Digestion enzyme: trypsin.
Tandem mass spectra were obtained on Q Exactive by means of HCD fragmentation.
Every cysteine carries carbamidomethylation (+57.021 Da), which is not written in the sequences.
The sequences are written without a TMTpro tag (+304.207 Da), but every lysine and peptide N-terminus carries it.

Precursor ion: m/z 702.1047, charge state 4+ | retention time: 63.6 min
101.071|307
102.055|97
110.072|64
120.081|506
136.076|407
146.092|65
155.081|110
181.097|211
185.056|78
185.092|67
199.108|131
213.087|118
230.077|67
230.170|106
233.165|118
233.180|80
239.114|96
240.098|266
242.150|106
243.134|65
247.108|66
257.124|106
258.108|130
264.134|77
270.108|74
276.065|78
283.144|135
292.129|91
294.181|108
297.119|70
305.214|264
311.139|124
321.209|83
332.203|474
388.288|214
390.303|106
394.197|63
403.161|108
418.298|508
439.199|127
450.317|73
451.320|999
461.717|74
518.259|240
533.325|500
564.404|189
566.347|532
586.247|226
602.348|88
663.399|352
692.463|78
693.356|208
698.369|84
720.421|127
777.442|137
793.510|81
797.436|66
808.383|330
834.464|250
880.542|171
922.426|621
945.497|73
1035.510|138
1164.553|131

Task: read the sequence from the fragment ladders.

A neutral mass of 2804.390 Da follows from the precursor at m/z 702.1047 with charge 4+.

y series, read from the C-terminus, beginning at water plus a proton (19.018):
y1 451.320: +432.302 = K(+304.21)
y2 566.347: +115.027 = D
y3 663.399: +97.052 = P
y4 720.421: +57.022 = G
y5 777.442: +57.021 = G
y6 834.464: +57.022 = G
Last y -> MH+ (whole peptide): 1970.93 = a gap (residues unknown)

The b ladder begins at 1.007 (a proton) and is read from the N-terminus:
b1 418.298: +417.291 = L/I with the terminal +304.21
b2 533.325: +115.027 = D
b3 693.356: +160.031 = C(+57.02)
b4 808.383: +115.027 = D
b5 922.426: +114.043 = N
b6 1035.510: +113.084 = L/I
b7 1164.553: +129.043 = E

Given the precursor mass, the b ion at 1164.553 and the y ion at 834.464 break bonds that are 807.39 apart: a gap (residues unknown)

These singly charged ions give only part of the sequence: LDCDNLE[gap 807.39]GGGPDK. L = Leu or Ile.

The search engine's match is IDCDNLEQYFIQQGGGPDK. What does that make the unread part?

- QYFIQQ: calculated 807.392, observed 807.39
Total: 2804.394 Da calculated, 2804.390 Da from the precursor.

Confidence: 99%
Fragment matches: 451.320 is y1 | 922.426 is b5 | 566.347 is y2 | 418.298 is b1 | 120.081 is F immonium | 533.325 is b2 | 332.203 is y3++ | 136.076 is Y immonium | 663.399 is y3 | 808.383 is b4 | 101.071 is Q immonium | 240.098 is int(EQ-H2O) | 305.214 is whole tag | 834.464 is y6 | 693.356 is b3 | 1035.510 is b6 | 777.442 is y5 | 283.144 is int(YF-CO) | 1164.553 is b7 | 258.108 is int(EQ) | 720.421 is y4 | 439.199 is int(QYF) | 311.139 is int(YF) | 213.087 is int(PD) | 155.081 is int(GP) | 257.124 is int(QQ) | 390.303 is a1 | 242.150 is int(IQ) | 102.055 is E immonium | 292.129 is int(QY) | 276.065 is int(DC) | 264.134 is int(QY-CO) | 270.108 is int(GPD) | 945.497 is y7-NH3 | 230.077 is int(DN) | 185.092 is int(PD-CO) | 243.134 is int(LE)